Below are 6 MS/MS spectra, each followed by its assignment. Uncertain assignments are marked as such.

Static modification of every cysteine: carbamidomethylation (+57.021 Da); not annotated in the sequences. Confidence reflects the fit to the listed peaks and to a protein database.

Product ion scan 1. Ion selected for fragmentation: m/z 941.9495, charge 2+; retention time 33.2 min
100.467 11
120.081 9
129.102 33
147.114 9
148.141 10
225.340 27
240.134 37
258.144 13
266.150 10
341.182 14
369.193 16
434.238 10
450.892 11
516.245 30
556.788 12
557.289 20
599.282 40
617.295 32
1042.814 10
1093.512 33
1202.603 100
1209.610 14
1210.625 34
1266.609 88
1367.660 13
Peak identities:
mz,ion
147.11,y1
1266.61,y11
1367.66,y12
240.13,b2
516.25,b4
617.30,b5
129.10,y1-H2O
258.14,y2-H2O
1202.60,y11-CH4SO
369.19,b3-H2O
599.28,b5-H2O
120.08,immonium F
Proposed peptides:
#1 (pyro)-QKFETPGVM(ox)QFSVEEK (prob. 90%)
Modifications: cyclisation to pyroglutamate on the N-terminus and oxidation on M9; Calculated monoisotopic mass: 1881.8819 Da; Mass error: +1.4 ppm; Matched intensity: 66%; Order not fixed by the main ion series: Q1-K2, F3-E4, P6-E15

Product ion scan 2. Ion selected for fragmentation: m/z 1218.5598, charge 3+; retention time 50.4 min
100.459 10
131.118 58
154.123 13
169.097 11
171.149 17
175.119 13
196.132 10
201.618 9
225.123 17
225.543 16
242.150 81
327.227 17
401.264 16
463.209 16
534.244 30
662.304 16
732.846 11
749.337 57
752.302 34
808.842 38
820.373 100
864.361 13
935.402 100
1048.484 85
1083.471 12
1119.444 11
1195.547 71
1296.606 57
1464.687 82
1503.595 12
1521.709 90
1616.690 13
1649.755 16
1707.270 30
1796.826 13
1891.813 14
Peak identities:
mz,ion
175.12,y1
463.21,y3
534.24,y4
662.30,y5
749.34,y6
820.37,y7
935.40,y8
1048.48,y9
1195.55,y10
1296.61,y11
1464.69,y13
732.85,y13++
1521.71,y14
1649.76,y15
1796.83,y16
242.15,b2
225.12,b2-NH3
1083.47,b10-NH3
864.36,b15-NH3++
169.10,internal-PA
Proposed peptides:
#1 LQPTGSQCVEHECFALFQGPATFLDASQACQR (prob. 90%)
Modifications: only the fixed ones; Calculated monoisotopic mass: 3652.6497 Da; Mass error: +2.1 ppm; Matched intensity: 74%; Order not fixed by the main ion series: L1-Q2, P3-L16, P20-A21, C30-Q31

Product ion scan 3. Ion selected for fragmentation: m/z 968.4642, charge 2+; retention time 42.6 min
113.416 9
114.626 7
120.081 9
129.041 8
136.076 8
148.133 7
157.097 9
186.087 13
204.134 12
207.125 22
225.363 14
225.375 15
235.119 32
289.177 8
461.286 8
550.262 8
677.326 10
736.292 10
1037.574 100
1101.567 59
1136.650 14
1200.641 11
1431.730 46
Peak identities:
mz,ion
550.26,y4
1101.57,y9
1200.64,y10
186.09,b2
736.29,b8
1037.57,y9-CH4SO
120.08,immonium F
Proposed peptides:
#1 NASGDSGFVPNNILDIM(ox)R (prob. 60%)

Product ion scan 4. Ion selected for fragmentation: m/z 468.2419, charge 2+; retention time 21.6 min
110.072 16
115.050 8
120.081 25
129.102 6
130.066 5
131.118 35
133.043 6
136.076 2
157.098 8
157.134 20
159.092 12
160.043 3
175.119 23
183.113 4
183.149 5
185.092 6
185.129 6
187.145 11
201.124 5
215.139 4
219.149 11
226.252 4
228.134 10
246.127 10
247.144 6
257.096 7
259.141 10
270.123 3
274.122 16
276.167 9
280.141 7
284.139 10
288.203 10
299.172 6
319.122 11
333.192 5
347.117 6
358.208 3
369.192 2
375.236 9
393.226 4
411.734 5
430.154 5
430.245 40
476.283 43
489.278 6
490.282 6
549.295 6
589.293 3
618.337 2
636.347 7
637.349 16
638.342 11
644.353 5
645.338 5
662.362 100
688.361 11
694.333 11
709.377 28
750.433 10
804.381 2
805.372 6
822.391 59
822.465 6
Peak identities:
mz,ion
175.12,y1
276.17,y2
375.24,y3
476.28,y4
662.36,y5
822.39,y6
274.12,b2
259.14,y2-NH3
358.21,y3-NH3
644.35,y5-H2O
645.34,y5-NH3
804.38,y6-H2O
805.37,y6-NH3
246.13,a2
183.11,internal-TV-H2O
201.12,internal-TV
319.12,internal-CW-CO
347.12,internal-CW
133.04,immonium C(cam)
159.09,immonium W
Proposed peptides:
#1 ICWTVTR (prob. 99%)
Modifications: only the fixed ones; Calculated monoisotopic mass: 934.4695 Da; Mass error: -0.2 ppm; Matched intensity: 45%; Order not fixed by the main ion series: none

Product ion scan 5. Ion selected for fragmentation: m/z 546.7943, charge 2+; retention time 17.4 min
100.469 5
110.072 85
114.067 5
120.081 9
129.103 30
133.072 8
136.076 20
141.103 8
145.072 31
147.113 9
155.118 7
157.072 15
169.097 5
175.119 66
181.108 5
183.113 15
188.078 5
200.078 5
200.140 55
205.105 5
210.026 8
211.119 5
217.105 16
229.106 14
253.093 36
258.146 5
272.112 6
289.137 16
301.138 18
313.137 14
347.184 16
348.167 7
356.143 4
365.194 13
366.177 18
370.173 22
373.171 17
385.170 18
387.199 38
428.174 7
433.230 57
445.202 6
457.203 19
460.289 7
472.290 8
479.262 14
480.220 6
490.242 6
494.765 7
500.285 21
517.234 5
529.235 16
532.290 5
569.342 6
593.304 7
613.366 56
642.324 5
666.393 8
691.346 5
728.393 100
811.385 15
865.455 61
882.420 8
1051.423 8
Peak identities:
mz,ion
175.12,y1
387.20,y3
500.29,y4
613.37,y5
728.39,y6
865.46,y7
433.23,y7++
365.19,b3
480.22,b4
593.30,b5
370.17,y3-NH3
347.18,b3-H2O
348.17,b3-NH3
200.14,a2
253.09,internal-HD
366.18,internal-IHD
479.26,internal-IHDI
110.07,immonium H
Proposed peptides:
#1 NIHDIIPDR (prob. 99%)
Modifications: none; Calculated monoisotopic mass: 1091.5724 Da; Mass error: +1.5 ppm; Matched intensity: 59%; Order not fixed by the main ion series: N1-I2, P7-D8

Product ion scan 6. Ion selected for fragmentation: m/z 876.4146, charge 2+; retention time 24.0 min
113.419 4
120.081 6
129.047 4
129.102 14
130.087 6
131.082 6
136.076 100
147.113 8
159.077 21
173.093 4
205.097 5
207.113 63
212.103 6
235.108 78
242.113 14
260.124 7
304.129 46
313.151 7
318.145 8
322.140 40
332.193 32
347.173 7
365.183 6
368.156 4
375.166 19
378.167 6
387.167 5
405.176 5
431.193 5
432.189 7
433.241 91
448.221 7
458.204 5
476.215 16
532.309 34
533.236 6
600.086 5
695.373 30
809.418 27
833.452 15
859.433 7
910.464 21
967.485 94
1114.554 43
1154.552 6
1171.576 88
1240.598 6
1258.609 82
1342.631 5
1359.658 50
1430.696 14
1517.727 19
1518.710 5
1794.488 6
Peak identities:
mz,ion
147.11,y1
332.19,y3
433.24,y4
532.31,y5
695.37,y6
809.42,y7
910.46,y8
967.49,y9
1114.55,y10
1171.58,y11
1258.61,y12
1359.66,y13
1430.70,y14
1517.73,y15
235.11,b2
322.14,b3
129.10,y1-H2O
130.09,y1-NH3
1154.55,y11-NH3
1240.60,y12-H2O
1342.63,y13-NH3
304.13,b3-H2O
375.17,b4-H2O
476.22,b5-H2O
207.11,a2
131.08,internal-AS-CO
159.08,internal-AS
173.09,internal-AT
205.10,internal-GF
242.11,internal-SAT-H2O
260.12,internal-SAT
120.08,immonium F
136.08,immonium Y
Proposed peptides:
#1 YASATSGFGTNYVTGQK (prob. 99%)
Modifications: none; Calculated monoisotopic mass: 1750.8162 Da; Mass error: -0.9 ppm; Matched intensity: 89%; Order not fixed by the main ion series: Y1-A2, G15-Q16

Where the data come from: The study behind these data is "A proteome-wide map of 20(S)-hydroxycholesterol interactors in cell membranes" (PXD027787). Source species: Mus musculus. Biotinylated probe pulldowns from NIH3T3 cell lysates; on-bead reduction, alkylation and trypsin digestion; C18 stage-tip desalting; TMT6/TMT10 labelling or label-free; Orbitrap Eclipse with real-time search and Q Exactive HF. Experimental condition: strain: NIH3T3; material: cell lysate; extract: biotinylated 20(S)-hydroxycholesterol probe pulldown. Digestion enzyme: trypsin. Precursor fragmentation: HCD.